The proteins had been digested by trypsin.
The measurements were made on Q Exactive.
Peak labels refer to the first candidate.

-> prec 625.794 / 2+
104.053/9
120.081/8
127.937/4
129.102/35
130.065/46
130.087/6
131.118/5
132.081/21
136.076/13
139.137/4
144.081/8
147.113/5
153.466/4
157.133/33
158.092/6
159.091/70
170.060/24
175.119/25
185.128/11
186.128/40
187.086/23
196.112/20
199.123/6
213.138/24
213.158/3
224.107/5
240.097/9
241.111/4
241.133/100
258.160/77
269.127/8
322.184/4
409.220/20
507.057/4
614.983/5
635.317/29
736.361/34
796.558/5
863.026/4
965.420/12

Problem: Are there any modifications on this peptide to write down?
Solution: No, there is none to report.

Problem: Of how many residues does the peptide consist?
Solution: It contains 10 residues.

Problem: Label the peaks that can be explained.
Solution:
175.119	y1 +R
322.184	y2 +F
409.220	y3 +S
635.317	y5 +PE
736.361	y6 +T
965.420	y8 +ND
158.092	y1-NH3
258.160	a2
120.081	immonium F
159.091	immonium W

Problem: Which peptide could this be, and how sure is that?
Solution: WVNDTPESFR (confidence 99%)

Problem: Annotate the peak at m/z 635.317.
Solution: It is y5 at m/z 635.317: the last 5 residues (PESFR), charge 1+.

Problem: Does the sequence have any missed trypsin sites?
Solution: No.